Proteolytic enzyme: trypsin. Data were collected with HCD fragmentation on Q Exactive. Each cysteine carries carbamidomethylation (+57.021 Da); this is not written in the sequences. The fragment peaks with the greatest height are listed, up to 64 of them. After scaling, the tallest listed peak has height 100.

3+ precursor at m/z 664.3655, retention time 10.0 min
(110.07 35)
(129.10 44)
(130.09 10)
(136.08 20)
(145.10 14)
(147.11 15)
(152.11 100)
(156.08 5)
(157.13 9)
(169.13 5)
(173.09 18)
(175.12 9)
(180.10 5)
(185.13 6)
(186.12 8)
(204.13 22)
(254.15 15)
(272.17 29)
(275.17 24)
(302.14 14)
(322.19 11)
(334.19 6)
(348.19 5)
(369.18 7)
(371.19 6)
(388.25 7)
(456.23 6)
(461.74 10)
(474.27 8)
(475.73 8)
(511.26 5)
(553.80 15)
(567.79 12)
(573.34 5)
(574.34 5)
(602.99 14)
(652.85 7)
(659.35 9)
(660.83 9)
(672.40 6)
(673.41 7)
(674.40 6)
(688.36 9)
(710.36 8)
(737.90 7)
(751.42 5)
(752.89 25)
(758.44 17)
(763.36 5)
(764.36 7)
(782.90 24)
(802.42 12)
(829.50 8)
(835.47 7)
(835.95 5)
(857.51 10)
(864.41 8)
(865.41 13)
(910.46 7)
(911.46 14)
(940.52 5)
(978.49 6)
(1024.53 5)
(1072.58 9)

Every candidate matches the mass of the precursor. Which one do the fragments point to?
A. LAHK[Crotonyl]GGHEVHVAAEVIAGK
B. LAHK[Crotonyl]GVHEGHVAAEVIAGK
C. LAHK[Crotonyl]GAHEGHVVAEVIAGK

LAHK[Crotonyl]GVHEGHVAAEVIAGK, choice B.

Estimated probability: 90%
Peak identities:
H immonium: 110.07
y1-18: 129.10
y1-17: 130.09
y1: 147.11
a2: 157.13
b2: 185.13
y2-18: 186.12
y2: 204.13
y3: 275.17
b3: 322.19
internal VAAE: 371.19
y4: 388.25
b10^2: 567.79
y17^3: 602.99
b12^2: 652.85
y13^2: 659.35
b6: 674.40
b13^2: 688.36
b14^2: 752.89
y8: 758.44
b15^2: 802.42
y16^2: 835.47
y9: 857.51
b8: 940.52